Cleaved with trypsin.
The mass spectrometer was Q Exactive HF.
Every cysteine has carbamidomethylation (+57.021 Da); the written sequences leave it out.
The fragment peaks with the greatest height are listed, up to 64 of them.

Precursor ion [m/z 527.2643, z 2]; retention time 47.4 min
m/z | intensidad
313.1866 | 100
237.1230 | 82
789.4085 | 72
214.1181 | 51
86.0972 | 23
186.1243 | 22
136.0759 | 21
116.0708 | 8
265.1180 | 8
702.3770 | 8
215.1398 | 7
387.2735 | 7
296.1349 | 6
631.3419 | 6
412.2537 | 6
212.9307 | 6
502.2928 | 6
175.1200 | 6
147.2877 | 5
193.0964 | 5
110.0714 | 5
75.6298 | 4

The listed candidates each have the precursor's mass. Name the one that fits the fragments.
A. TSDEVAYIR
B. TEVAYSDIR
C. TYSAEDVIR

C, which is TYSAEDVIR.

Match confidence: almost certain, 99%
Fragment annotation: 86.10 = Imm-L/I | 136.08 = Imm-Y | 175.12 = y1 | 237.12 = a2 | 265.12 = b2 | 387.27 = y3 | 502.29 = y4 | 631.34 = y5 | 702.38 = y6 | 789.41 = y7